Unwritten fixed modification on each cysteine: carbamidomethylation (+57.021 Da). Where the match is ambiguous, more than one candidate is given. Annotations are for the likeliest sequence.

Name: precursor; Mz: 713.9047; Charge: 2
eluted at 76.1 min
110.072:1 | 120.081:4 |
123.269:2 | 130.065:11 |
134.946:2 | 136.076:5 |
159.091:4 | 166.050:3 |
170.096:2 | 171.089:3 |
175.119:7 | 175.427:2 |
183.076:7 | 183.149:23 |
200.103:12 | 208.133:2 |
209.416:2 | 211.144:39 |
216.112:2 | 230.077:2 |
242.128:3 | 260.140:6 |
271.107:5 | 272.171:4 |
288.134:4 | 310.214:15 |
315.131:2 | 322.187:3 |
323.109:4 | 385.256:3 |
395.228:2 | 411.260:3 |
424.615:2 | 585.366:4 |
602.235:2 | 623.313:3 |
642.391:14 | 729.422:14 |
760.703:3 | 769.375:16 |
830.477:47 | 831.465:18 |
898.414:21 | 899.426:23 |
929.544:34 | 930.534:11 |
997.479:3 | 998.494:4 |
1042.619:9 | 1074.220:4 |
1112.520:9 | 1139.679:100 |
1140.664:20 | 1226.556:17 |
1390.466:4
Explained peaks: imm W at 159.091 | y1 at 175.119 | int PL-CO at 183.149 | int PL at 211.144 | a2 at 260.140 | y2 at 272.171 | b2 at 288.134 | int PLV at 310.214 | y3 at 385.256 | int TPLV at 411.260 | y5 at 585.366 | y6 at 642.391 | y7 at 729.422 | y8 at 830.477 | y9 at 929.544 | y10 at 1042.619 | y11 at 1139.679
Ranked matches:
1. WTPLVTSGISLPR - almost certain, 99%
Modified residues: none; Share of listed intensity explained: 58%; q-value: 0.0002; Source protein: Megalin, isoform A (mgl, A8JTM7)
Another precursor seems to contribute: AQDNVEFNWFR/2 at m/z 713.33, with b2 at 200.103 | b3 at 315.131 | y2 at 322.187 | y5 at 769.375 | y6 at 898.414 | y9 at 1226.556

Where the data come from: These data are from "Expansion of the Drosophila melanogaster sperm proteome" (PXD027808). Derived from Drosophila melanogaster. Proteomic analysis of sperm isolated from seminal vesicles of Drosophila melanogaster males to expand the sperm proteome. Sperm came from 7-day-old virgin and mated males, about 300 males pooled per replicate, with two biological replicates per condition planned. Experimental condition: strain: w1118; material: sperm from seminal vesicles; time: 7 days old; medium: cornmeal medium. The proteins were cleaved with trypsin. Recorded on Q Exactive.